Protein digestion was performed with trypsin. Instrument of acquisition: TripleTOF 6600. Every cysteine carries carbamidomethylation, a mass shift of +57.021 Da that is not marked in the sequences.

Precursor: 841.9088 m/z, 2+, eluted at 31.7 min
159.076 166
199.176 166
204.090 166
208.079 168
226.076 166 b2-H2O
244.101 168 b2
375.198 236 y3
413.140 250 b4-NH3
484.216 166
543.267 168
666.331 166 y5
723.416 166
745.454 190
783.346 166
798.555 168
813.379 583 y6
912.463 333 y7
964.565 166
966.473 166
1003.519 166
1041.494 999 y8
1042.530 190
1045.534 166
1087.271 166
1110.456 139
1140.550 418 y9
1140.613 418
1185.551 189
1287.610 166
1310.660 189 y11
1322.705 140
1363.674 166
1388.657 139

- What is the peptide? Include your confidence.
  1. ENEGLVEVFYQAER	0.99

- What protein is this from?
  SSD domain-containing protein (X801_07410, A0A1S8WQM8), residues 114 to 127.

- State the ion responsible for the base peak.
  The peak at m/z 1041.494 is y8: the last 8 residues (EVFYQAER), charge 1+.

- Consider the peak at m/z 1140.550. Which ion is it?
  The peak at m/z 1140.550 is assigned to y9, which represents the last 9 residues (VEVFYQAER), charge 1+.